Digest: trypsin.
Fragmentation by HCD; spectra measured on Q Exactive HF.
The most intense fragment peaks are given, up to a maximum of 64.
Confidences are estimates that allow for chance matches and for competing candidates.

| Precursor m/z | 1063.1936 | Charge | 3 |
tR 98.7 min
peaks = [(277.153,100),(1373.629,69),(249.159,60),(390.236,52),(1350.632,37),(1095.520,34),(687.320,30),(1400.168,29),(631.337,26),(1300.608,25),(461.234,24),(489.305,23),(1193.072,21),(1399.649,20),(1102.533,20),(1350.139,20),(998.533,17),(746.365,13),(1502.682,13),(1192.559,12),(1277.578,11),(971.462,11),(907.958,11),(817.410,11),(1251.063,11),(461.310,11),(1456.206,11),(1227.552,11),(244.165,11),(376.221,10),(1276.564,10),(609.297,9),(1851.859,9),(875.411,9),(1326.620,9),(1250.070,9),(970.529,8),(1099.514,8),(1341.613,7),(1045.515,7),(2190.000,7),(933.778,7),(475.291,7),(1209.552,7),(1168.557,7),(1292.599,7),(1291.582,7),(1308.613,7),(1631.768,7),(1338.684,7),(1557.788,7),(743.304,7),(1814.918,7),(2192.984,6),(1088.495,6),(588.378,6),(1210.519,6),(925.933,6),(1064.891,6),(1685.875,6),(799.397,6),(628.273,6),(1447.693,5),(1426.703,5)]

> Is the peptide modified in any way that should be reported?
Yes, list propionamide on C18.

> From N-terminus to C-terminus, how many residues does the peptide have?
29 residues long.

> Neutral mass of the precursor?
Mass (neutral) 3186.559 Da, computed as (m/z − 1.00728) × 3.

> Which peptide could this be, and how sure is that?
YLIVVTDGHPLEGYKEPC[+71.0371]GGLEDAVNEAK
Confidence in the match: near certain, 99%

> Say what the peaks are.
461.234 y4; 631.337 y6; 746.365 y7; 875.411 y8; 1045.515 y10; 1102.533 y11; 1276.564 y12; 1373.629 y13; 687.320 y13^2; 1502.682 y14; 925.933 y17^2; 2190.000 y20; 1095.520 y20^2; 1192.559 y22^2; 1250.070 y23^2; 1300.608 y24^2; 1350.139 y25^2; 1399.649 y26^2; 1456.206 y27^2; 277.153 b2; 390.236 b3; 489.305 b4; 588.378 b5; 998.533 b9; 1557.788 b14; 1685.875 b15; 1814.918 b16; 907.958 b16^2; 971.462 y9-NH3; 1291.582 y24-H2O^2; 1341.613 y25-NH3^2; 1447.693 y27-NH3^2; 249.159 a2; 461.310 a4; 970.529 a9; 628.273 int PC[+71.0371]GGLE; 1277.578 y12 M+1; 1350.632 y25^2 M+1